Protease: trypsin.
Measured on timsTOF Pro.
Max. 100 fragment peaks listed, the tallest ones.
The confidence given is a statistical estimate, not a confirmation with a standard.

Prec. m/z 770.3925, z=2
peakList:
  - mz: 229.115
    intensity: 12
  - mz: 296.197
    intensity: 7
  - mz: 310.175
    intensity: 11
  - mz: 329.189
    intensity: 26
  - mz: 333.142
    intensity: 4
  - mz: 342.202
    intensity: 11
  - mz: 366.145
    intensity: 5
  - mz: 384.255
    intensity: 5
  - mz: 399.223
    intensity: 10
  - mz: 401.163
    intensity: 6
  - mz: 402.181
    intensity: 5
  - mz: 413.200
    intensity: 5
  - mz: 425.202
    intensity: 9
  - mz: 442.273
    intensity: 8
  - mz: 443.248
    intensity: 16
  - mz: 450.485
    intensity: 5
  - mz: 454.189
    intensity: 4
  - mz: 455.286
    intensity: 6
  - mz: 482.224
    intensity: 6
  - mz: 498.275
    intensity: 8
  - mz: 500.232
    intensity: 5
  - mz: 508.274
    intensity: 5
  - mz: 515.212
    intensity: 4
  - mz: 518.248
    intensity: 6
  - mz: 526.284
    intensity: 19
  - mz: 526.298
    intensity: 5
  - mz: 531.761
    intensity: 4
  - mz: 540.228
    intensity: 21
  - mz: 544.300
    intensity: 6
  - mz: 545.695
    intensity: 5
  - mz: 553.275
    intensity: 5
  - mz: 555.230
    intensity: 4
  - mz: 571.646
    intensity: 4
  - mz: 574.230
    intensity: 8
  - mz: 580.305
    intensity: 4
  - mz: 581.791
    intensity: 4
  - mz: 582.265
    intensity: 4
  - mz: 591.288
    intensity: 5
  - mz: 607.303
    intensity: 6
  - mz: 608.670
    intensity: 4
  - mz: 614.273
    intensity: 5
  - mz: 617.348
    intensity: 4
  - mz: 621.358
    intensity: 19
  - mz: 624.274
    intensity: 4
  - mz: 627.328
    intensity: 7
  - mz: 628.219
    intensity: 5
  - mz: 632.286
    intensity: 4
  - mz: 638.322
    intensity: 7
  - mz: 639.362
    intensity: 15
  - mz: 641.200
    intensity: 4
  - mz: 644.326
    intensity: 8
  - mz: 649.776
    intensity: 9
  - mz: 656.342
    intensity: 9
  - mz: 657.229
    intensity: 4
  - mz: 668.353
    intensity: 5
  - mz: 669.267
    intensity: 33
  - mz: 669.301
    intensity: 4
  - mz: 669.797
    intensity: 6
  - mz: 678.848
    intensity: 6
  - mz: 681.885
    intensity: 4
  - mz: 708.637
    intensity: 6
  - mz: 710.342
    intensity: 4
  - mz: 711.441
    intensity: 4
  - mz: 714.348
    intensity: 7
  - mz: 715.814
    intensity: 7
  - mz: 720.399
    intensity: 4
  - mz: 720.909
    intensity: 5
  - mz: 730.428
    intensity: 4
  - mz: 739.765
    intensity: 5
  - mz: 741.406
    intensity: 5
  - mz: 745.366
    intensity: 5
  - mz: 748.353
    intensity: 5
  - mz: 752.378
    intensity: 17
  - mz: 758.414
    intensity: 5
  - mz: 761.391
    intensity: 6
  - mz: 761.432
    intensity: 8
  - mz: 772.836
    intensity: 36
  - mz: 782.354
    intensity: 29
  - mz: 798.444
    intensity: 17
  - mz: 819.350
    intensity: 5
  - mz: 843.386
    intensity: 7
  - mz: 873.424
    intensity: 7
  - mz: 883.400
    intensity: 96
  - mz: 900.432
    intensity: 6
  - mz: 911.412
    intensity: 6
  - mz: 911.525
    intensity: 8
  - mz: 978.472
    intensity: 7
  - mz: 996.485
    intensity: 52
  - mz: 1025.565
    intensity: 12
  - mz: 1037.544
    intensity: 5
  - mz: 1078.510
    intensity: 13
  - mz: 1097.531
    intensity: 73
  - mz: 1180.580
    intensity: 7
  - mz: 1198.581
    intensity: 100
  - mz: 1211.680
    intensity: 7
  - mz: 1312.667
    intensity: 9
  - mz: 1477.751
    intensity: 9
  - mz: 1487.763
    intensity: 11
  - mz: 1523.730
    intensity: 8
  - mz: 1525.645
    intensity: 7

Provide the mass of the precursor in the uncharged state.
1538.770 Da, found by subtracting 1.00728 from the m/z and multiplying the difference by 2.

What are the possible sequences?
{"DLITTLTLEDDYK": "very high, 99%"}

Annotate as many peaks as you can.
310.18: y2, 425.20: y3, 540.23: y4, 669.27: y5, 782.35: y6, 883.40: y7, 996.49: y8, 1097.53: y9, 1198.58: y10, 656.34: y11^2, 229.12: b2, 342.20: b3, 443.25: b4, 544.30: b5, 978.47: y8-H2O, 526.28: b5-H2O, 761.39: p-H2O^2

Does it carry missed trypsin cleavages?
Zero missed sites.